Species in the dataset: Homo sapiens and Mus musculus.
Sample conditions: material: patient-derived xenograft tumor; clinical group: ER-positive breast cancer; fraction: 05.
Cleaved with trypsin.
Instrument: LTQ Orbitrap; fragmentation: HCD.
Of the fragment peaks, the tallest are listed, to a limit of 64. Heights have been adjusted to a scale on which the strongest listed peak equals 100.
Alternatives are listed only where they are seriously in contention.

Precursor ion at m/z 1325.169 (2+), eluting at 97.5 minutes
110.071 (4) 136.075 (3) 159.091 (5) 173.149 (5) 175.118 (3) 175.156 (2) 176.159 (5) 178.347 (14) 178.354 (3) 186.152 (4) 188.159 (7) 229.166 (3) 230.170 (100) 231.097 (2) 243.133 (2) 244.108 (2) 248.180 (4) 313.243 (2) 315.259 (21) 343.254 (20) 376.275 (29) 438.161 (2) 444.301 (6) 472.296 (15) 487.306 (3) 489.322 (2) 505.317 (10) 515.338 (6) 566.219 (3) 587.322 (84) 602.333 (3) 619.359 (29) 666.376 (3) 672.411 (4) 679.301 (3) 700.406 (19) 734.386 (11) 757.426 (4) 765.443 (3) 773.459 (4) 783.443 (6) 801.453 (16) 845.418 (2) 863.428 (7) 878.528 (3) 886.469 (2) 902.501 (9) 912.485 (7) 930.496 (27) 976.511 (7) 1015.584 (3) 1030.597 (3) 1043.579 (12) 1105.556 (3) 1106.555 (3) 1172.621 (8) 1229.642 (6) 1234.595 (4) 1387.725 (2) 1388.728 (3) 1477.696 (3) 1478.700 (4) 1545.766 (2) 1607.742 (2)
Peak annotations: Imm-W 159.09, tag ion 230.17, int. TE 231.10, int. EL 243.13, int. GW 244.11, a1 315.26, b1 343.25, y1 376.28, a2 444.30, b2 472.30, y2-H2O 487.31, y2 505.32, b3 587.32, y3-NH3 602.33, y3 619.36, a4 672.41, b4 700.41, y4 734.39, a5 773.46, b5-H2O 783.44, b5 801.45, y5-H2O 845.42, y5 863.43, a6 902.50, b6-H2O 912.49, b6 930.50, y6 976.51, a7 1015.58, b7 1043.58, y7 1105.56, y7 isotope 1106.56, b8 1172.62, b9 1229.64, y8 1234.60, y10 1477.70, y10 isotope 1478.70
Suggested sequence: [TMT6plex]-IEDLTELEGWEELEDNEK[TMT6plex]
Est. probability: 90%
Modified residues: a TMT 6/10/11-plex tag on the N-terminus and a TMT 6/10/11-plex tag on K18
Formula: C110[13C]8H183N23[15N]2O43
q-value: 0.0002
Order taken from the database: none